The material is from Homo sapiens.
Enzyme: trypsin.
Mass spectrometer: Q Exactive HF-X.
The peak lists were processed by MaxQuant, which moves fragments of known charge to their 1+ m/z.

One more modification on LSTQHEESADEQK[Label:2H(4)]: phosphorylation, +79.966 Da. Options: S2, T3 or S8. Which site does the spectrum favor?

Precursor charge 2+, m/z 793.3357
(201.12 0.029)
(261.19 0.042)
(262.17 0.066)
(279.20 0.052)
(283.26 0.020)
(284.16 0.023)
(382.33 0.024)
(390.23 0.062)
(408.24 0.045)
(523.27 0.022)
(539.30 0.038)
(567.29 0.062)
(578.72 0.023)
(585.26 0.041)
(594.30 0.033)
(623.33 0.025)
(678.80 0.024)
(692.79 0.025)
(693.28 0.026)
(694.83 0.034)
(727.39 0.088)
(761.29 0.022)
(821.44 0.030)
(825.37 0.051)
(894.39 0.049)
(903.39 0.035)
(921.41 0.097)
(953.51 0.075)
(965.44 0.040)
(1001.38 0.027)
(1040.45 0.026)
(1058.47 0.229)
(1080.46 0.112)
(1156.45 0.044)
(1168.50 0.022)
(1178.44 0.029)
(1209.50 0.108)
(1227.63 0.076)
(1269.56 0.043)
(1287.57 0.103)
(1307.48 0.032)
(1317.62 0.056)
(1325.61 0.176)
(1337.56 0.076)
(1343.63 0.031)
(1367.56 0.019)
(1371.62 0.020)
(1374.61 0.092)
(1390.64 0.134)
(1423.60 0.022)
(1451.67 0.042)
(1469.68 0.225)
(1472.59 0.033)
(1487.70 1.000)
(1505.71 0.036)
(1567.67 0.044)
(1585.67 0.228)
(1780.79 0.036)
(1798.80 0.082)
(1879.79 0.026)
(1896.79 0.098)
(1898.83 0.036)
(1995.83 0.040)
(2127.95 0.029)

Modification at S8 explains b5+ at 567.29, b7+ at 825.37 and y9+ at 1156.45; modification at T3 does not. Compatible with b5+ at 567.29, b7+ at 825.37 and y9+ at 1156.45: S8. Not compatible: S2. The modification is assigned to S8: LSTQHEES[Phospho]ADEQK[Label:2H(4)].

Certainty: confident
What each peak is: 201.12 -> b2+ | 261.19 -> y2-H2O+ | 262.17 -> y2-NH3+ | 279.20 -> y2+ | 284.16 -> b3-H2O+ | 390.23 -> y3-H2O+ | 408.24 -> y3+ | 523.27 -> y4+ | 539.30 -> a5+ | 567.29 -> b5+ | 578.72 -> y9++ | 594.30 -> y5+ | 693.28 -> y11++ | 825.37 -> b7+ | 894.39 -> b8-H3PO4+ | 921.41 -> y8-H3PO4+ | 965.44 -> b9-H3PO4+ | 1001.38 -> y8-H2O+ | 1058.47 -> y9-H3PO4+ | 1080.46 -> b10-H3PO4+ | 1156.45 -> y9+ | 1178.44 -> b10+ | 1209.50 -> b11-H3PO4+ | 1287.57 -> y11-H3PO4+ | 1307.48 -> b11+ | 1337.56 -> b12-H3PO4+ | 1367.56 -> y11-H2O+ | 1374.61 -> y12-H3PO4+ | 1472.59 -> y12+ | 1585.67 -> prec+